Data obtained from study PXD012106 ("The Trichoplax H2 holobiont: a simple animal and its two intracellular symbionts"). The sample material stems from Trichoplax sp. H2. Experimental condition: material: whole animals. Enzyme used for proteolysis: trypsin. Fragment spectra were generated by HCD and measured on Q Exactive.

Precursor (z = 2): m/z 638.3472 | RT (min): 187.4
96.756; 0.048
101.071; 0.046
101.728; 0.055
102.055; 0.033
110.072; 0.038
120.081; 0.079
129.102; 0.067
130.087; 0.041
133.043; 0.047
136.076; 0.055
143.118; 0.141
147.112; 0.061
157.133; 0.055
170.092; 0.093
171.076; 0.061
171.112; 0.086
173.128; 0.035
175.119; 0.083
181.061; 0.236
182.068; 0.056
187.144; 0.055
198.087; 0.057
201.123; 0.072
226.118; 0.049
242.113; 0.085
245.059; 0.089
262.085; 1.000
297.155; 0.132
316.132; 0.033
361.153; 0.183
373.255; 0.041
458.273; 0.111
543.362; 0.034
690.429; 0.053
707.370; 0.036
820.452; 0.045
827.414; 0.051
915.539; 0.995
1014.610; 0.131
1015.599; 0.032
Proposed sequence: NM(ox)VPQFAVVVR
Assignment confidence: 99%
Also possible: -
Mods: oxidation on M2
Molecular formula: C57H94N16O15S
Calculated monoisotopic mass: 1274.6805 Da
Precursor error: -0.5 ppm
Share of listed intensity explained: 70%
Bond coverage: 6 of 10
Protein match: Sodium/potassium-transporting ATPase subunit alpha (TRIADDRAFT_63163, B3RIH3)
Residues whose order the peaks leave open: N1-M2, P4-Q5, A7-V8
Interpreted peaks:
m/z 175.119: y1
m/z 373.255: y3
m/z 543.362: y5
m/z 690.429: y6
m/z 915.539: y8
m/z 458.273: y8(2+)
m/z 1014.610: y9
m/z 262.085: b2
m/z 361.153: b3
m/z 198.087: b2-64
m/z 245.059: b2-17
m/z 297.155: b3-64
m/z 143.118: AV-28 internal
m/z 171.112: AV internal
m/z 226.118: PQ internal
m/z 101.071: immonium Q
m/z 120.081: immonium F